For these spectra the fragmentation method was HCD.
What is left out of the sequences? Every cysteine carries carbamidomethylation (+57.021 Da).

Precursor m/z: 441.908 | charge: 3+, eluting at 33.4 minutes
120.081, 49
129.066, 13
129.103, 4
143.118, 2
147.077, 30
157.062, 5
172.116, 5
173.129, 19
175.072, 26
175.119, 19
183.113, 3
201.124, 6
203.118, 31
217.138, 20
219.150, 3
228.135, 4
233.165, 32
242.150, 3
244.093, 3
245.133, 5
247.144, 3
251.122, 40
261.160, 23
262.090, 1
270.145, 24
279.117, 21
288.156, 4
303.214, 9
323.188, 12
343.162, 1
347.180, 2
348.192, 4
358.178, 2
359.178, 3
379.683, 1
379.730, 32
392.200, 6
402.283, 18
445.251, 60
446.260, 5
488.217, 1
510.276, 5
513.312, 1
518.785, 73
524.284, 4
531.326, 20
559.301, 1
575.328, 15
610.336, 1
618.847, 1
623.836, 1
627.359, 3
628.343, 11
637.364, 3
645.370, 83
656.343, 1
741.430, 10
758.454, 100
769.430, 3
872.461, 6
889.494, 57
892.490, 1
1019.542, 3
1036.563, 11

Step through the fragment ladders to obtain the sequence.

For precursor m/z 441.908 and charge 3+: neutral mass 1322.702 Da.

The y ladder begins at 19.018 (water plus a proton) and is read from the C-terminus:
y1 175.119: +156.101 = R
y2 303.214: +128.095 = K
y3 402.283: +99.069 = V
y4 531.326: +129.043 = E
y5 645.370: +114.044 = N
y6 758.454: +113.084 = L/I
y7 889.494: +131.040 = M
y8 1036.563: +147.069 = F
Subtract the last y ion from the whole peptide (MH+): 287.15 = perhaps M + R, or T + W (order unknown)

Take a proton (1.007) as the start and read the b series from the N-terminus:
b2 175.072: +174.065 = a gap consistent with S + S
b3 288.156: +113.084 = L/I

The steps fix <gap 174.065>LFMLNEVKR, where a mass stands for residues that they leave open. Mass does not tell L from I, so L stands for either.

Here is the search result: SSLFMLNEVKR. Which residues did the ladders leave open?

174.065: SS, 174.064 by calculation
Total: 1322.702 Da calculated, 1322.702 Da from the precursor.

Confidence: 99%
Fragment assignments:
immonium F: 120.08
a2+: 147.08
b2-H2O+: 157.06
int SL-CO: 173.13
b2+: 175.07
y1+: 175.12
int SL-H2O: 183.11
int SL: 201.12
int ML-CO: 217.14
int LN: 228.14
int LF-CO: 233.17
int NE: 244.09
int ML: 245.13
int FM-CO: 251.12
int LF: 261.16
b3-H2O+: 270.15
int FM: 279.12
b3+: 288.16
y2+: 303.21
y5++: 323.19
int NEV: 343.16
int SLF: 348.19
int MLN: 359.18
y6++: 379.73
int LFM: 392.20
y3+: 402.28
y7++: 445.25
int MLNE: 488.22
y8-NH3++: 510.28
y4-H2O+: 513.31
y8++: 518.79
y4+: 531.33
y9++: 575.33
y10-NH3++: 610.34
y10++: 618.85
y5-H2O+: 627.36
y5-NH3+: 628.34
y5+: 645.37
y6-NH3+: 741.43
y6+: 758.45
y7-NH3+: 872.46
y7+: 889.49
y8-NH3+: 1019.54
y8+: 1036.56